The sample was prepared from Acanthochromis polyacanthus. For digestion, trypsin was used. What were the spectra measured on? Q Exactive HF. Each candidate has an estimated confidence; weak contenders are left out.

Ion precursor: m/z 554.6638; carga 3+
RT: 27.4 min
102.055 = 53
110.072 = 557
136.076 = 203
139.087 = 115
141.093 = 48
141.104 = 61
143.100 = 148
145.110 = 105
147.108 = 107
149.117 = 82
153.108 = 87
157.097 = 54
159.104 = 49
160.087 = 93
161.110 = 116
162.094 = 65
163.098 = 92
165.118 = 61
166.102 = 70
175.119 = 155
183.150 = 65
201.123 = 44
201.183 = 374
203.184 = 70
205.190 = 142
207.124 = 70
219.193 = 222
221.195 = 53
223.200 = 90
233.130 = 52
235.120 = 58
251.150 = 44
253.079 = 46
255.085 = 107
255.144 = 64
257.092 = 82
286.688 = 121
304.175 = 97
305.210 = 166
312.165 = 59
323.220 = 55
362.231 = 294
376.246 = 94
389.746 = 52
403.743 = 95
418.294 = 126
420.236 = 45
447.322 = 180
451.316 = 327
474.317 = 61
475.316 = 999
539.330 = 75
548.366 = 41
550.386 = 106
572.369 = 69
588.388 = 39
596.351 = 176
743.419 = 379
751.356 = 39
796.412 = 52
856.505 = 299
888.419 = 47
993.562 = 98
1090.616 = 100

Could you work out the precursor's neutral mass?
1660.970 Da, from (m/z − 1.00728) × 3.

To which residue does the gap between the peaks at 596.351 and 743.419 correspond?
Difference 147.068, in line with phenylalanine (F) (residue mass 147.068).

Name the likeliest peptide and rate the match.
(+304.21)-GLPPHLFGPLGPR (prob. 99%)

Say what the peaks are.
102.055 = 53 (n/a)
110.072 = 557 (imm H)
136.076 = 203 (n/a)
139.087 = 115 (n/a)
141.093 = 48 (n/a)
141.104 = 61 (n/a)
143.100 = 148 (n/a)
145.110 = 105 (n/a)
147.108 = 107 (n/a)
149.117 = 82 (n/a)
153.108 = 87 (n/a)
157.097 = 54 (n/a)
159.104 = 49 (n/a)
160.087 = 93 (n/a)
161.110 = 116 (n/a)
162.094 = 65 (n/a)
163.098 = 92 (n/a)
165.118 = 61 (n/a)
166.102 = 70 (n/a)
175.119 = 155 (y(1))
183.150 = 65 (n/a)
201.123 = 44 (n/a)
201.183 = 374 (n/a)
203.184 = 70 (n/a)
205.190 = 142 (n/a)
207.124 = 70 (int. PH-28)
219.193 = 222 (n/a)
221.195 = 53 (n/a)
223.200 = 90 (n/a)
233.130 = 52 (n/a)
235.120 = 58 (int. PH)
251.150 = 44 (int. HL)
253.079 = 46 (n/a)
255.085 = 107 (n/a)
255.144 = 64 (y(2)-17)
257.092 = 82 (n/a)
286.688 = 121 (n/a)
304.175 = 97 (n/a)
305.210 = 166 (tag ion)
312.165 = 59 (y(3)-17)
323.220 = 55 (n/a)
362.231 = 294 (b(1))
376.246 = 94 (n/a)
389.746 = 52 (n/a)
403.743 = 95 (b(5)^2)
418.294 = 126 (n/a)
420.236 = 45 (y(8)-17^2)
447.322 = 180 (a(2))
451.316 = 327 (n/a)
474.317 = 61 (n/a)
475.316 = 999 (b(2))
539.330 = 75 (y(5))
548.366 = 41 (n/a)
550.386 = 106 (n/a)
572.369 = 69 (b(3))
588.388 = 39 (n/a)
596.351 = 176 (y(6))
743.419 = 379 (y(7))
751.356 = 39 (n/a)
796.412 = 52 (n/a)
856.505 = 299 (y(8))
888.419 = 47 (n/a)
993.562 = 98 (y(9))
1090.616 = 100 (y(10))

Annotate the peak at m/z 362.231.
m/z 362.231 = b(1); the first residue (G), charge 1+.

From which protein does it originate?
E3 ubiquitin-protein ligase (A0A3Q1GT75), residues 411 to 423.